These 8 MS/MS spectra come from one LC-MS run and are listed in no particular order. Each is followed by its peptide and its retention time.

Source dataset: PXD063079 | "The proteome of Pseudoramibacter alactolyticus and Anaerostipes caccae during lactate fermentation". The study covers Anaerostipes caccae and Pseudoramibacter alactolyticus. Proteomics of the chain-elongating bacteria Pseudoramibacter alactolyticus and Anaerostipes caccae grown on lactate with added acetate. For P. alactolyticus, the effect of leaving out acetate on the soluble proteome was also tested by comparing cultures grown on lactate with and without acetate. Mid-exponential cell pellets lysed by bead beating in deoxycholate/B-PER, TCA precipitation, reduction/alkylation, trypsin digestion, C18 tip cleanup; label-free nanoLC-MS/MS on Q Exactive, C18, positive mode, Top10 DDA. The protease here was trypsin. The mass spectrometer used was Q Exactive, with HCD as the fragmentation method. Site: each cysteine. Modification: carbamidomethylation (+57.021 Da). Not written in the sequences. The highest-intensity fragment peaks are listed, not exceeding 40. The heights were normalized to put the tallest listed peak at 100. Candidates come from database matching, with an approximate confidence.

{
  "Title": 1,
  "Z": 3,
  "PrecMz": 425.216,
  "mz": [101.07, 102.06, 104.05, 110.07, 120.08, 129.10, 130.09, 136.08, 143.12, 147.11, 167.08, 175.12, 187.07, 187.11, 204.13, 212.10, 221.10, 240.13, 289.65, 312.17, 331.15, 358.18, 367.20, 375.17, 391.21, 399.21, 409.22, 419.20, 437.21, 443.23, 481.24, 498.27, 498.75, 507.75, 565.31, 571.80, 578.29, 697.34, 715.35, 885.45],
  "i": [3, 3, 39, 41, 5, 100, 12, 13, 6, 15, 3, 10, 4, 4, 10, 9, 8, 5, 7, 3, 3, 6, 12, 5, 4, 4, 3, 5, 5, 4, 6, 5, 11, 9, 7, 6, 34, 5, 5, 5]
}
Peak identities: y1-H2O at 129.10, immonium H at 110.07, immonium M at 104.05, y5 at 578.29, y1 at 147.11, immonium Y at 136.08, y3 at 367.20, y1-NH3 at 130.09, y9-H2O²⁺ at 498.75, y2 at 204.13, PN internal at 212.10, y9²⁺ at 507.75, y5²⁺ at 289.65, y10²⁺ at 571.80, y6²⁺ at 358.18, y4 at 481.24, PNY internal at 375.17, EGIH internal at 437.21, y8 at 885.45, y6 at 715.35, y8²⁺ at 443.23, y2-NH3 at 187.11, EG internal at 187.07, immonium E at 102.06
Interpretation: MKEGIHPNYGK
Match confidence: 99%
Elution time: 15.3 minutes

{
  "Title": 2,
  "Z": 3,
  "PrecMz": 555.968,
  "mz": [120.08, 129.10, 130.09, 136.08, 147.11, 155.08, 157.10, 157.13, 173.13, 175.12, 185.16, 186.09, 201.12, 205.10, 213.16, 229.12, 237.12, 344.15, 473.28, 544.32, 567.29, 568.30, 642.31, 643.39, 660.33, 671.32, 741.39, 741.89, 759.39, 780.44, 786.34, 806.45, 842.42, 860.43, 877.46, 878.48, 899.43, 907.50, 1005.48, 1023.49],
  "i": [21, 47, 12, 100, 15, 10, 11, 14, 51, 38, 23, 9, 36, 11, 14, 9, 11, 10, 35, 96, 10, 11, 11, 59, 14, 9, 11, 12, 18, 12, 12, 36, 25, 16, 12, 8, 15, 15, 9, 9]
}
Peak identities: immonium Y at 136.08, y5 at 544.32, y6 at 643.39, a2 at 173.13, y1 at 175.12, y7 at 806.45, b2 at 201.12, y4 at 473.28, b8-H2O at 842.42, b7 at 759.39, b8 at 860.43, y8 at 907.50, b6 at 660.33, b7-H2O at 741.39, b6-H2O at 642.31, EDV internal at 344.15, b9 at 1023.49, b9-H2O at 1005.48, AN internal at 186.09
Interpretation: SISKEDVTYVANLAR
Match confidence: 99%
Elution time: 33.4 minutes

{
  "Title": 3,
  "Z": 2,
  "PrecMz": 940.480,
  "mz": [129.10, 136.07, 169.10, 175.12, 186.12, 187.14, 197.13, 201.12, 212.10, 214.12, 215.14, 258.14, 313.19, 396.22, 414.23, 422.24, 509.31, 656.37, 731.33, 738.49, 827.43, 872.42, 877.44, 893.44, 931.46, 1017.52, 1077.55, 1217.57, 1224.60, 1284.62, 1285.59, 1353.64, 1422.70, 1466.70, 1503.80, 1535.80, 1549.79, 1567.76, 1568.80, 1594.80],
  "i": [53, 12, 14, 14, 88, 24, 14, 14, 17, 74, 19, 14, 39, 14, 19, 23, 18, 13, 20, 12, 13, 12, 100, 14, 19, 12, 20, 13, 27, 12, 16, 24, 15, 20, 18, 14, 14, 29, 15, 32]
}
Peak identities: y7 at 877.44, a2 at 186.12, b2 at 214.12, y1-H2O at 129.10, b3 at 313.19, y13 at 1567.76, y10 at 1224.60, y11 at 1353.64, TL-CO internal at 187.14, y3 at 422.24, y9 at 1077.55, y12 at 1466.70, PKDDFQ internal at 731.33, precursor-H2O²⁺ at 931.46, b4 at 414.23, TL internal at 215.14, b5-H2O at 509.31, y2-NH3 at 258.14, TL-H2O internal at 197.13, VT internal at 201.12, b4-H2O at 396.22, b6 at 656.37, b8-H2O at 872.42
Interpretation: NVVTLEM[Oxidation]SIPKDDFQK
Match confidence: 99%
Elution time: 39.9 minutes

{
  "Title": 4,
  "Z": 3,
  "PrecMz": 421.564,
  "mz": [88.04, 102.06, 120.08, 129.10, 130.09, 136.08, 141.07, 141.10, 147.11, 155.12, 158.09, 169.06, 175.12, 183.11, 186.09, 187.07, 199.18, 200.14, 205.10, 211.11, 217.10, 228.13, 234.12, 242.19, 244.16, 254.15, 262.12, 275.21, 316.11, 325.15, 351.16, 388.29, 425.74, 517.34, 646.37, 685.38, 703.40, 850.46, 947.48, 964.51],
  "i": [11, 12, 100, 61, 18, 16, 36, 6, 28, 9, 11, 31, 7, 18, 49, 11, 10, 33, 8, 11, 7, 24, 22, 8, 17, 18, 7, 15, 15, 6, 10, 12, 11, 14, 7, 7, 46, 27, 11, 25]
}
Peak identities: immonium F at 120.08, y1-H2O at 129.10, b2 at 186.09, y6 at 703.40, NI-CO internal at 200.14, b2-NH3 at 169.06, y1 at 147.11, y7 at 850.46, y8 at 964.51, NI internal at 228.13, NF-CO internal at 234.12, y1-NH3 at 130.09, y2 at 275.21, GEE internal at 316.11, y4 at 517.34, immonium E at 102.06, y3 at 388.29, y7²⁺ at 425.74, GE internal at 187.07, y8-NH3 at 947.48, a2 at 158.09, FG internal at 205.10, LK internal at 242.19, NF internal at 262.12, y6-H2O at 685.38, y5 at 646.37
Interpretation: ANINFGEELKK
Match confidence: 99%
Elution time: 22.5 minutes

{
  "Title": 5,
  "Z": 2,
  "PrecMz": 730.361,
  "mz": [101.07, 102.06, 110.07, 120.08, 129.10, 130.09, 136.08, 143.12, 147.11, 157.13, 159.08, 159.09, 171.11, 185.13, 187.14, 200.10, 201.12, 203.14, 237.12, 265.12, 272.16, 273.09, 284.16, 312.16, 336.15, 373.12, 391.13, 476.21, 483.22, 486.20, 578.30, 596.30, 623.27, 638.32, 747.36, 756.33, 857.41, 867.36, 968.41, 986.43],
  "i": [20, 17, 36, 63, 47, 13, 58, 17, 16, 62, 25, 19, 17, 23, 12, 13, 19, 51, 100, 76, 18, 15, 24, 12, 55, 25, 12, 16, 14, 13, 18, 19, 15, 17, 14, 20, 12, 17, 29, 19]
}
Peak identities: a2 at 237.12, b2 at 265.12, immonium F at 120.08, immonium Y at 136.08, b3 at 336.15, y2 at 203.14, b8-H2O at 968.41, SA internal at 159.08, CET-H2O internal at 373.12, y2-H2O at 185.13, b6 at 756.33, IS internal at 201.12, b8 at 986.43, b5 at 596.30, ISA internal at 272.16, b5-H2O at 578.30, immonium E at 102.06, b7-H2O at 867.36, b4 at 483.22, CET internal at 391.13
Interpretation: TYAFLCETISALA
Match confidence: 99%
Elution time: 64.5 minutes

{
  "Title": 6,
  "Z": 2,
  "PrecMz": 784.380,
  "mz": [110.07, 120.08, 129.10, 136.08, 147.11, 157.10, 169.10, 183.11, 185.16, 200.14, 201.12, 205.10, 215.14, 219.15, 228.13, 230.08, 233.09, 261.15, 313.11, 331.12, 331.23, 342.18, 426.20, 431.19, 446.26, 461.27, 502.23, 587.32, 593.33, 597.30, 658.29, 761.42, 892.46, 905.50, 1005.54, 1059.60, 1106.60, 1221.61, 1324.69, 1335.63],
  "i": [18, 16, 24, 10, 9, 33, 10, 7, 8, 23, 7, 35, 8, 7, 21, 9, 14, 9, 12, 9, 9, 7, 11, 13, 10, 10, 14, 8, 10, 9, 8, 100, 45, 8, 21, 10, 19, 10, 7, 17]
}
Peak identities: y7 at 761.42, y8 at 892.46, a2 at 205.10, y1-H2O at 129.10, y9 at 1005.54, immonium F at 120.08, b2 at 233.09, PAFDA internal at 502.23, PAFD internal at 431.19, NDT-H2O internal at 313.11, y5 at 593.33, y11 at 1221.61, PA internal at 169.10, y4 at 446.26, y1 at 147.11, y3 at 331.23, NDT internal at 331.12, ND internal at 230.08, TL internal at 215.14
Interpretation: TMNDTLMPAFDALK
Match confidence: 99%
Elution time: 48.7 minutes

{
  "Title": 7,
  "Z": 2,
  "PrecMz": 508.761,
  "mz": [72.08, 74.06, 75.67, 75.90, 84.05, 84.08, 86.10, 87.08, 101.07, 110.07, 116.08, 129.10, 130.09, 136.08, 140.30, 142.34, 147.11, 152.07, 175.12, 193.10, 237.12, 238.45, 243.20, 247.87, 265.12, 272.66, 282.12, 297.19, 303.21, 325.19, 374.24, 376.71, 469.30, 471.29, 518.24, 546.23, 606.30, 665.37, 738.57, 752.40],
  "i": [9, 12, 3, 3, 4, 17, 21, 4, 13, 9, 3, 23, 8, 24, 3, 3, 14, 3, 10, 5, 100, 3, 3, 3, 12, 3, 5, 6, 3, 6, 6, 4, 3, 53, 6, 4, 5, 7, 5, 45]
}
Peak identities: a2 at 237.12, y5 at 471.29, y8 at 752.40, immonium Y at 136.08, y1-H2O at 129.10, immonium L/I at 86.10, immonium K-NH3 at 84.08, y1 at 147.11, a1 at 74.06, b2 at 265.12, immonium H at 110.07, y1-NH3 at 130.09, y7 at 665.37, y4 at 374.24, PGGL internal at 325.19, a5 at 518.24, SGH internal at 282.12, y8²⁺ at 376.71, b5 at 546.23
Interpretation: TYSGHPGGLK
Match confidence: 99%
Elution time: 14.8 minutes

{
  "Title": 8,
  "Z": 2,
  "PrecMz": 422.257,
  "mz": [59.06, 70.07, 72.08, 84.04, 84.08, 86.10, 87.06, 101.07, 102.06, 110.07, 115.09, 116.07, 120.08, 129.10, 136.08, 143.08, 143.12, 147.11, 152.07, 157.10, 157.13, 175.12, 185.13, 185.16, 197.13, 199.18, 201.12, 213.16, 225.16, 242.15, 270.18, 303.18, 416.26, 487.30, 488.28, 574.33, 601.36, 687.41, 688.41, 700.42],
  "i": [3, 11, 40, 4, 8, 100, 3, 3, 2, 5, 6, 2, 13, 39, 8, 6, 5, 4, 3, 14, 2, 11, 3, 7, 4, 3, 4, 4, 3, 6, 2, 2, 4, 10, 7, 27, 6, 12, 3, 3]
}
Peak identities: immonium L/I at 86.10, immonium V at 72.08, a2 at 129.10, y5 at 574.33, b2 at 157.10, y6 at 687.41, y1 at 175.12, y4 at 487.30, VL-CO internal at 185.16, LQ internal at 242.15, LS internal at 201.12, y3 at 416.26, immonium Q-NH3 at 84.04, VL internal at 213.16, AL internal at 185.13, immonium Q at 101.07, b3 at 270.18, AL-CO internal at 157.13, y2 at 303.18
Interpretation: GVLSALQR
Match confidence: 99%
Elution time: 24.5 minutes